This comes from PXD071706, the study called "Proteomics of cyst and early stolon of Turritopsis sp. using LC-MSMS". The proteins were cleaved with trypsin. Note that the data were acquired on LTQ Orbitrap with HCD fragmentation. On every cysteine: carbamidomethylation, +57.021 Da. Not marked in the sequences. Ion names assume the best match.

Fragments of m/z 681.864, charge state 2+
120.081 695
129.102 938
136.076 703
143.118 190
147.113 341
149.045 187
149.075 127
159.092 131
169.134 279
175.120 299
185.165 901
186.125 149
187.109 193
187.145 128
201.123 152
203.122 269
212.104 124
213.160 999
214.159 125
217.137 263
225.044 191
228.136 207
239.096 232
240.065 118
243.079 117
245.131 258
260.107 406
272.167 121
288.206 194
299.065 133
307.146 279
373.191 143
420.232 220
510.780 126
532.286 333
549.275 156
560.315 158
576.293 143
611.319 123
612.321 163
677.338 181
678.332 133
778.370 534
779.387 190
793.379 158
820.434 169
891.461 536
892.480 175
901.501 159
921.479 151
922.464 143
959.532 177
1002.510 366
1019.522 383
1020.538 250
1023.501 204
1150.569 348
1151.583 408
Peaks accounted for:
y1 +K 147.113
y2 +C 307.146
y3 +L 420.232
y4 +E 549.275
y5 +Q 677.338
y6 +T 778.370
y7 +I 891.461
y8 +Q 1019.522
y9 +M 1150.569
b2 +VL 213.160
y1-H2O 129.102
y8-NH3 1002.510
a2 185.165
int. LMQ 373.191
Rank 1: VLMQITQELCK, very high
PTMs: only the fixed ones
Molecular formula: C58H103N15O18S2
Bonds covered: 9 of 10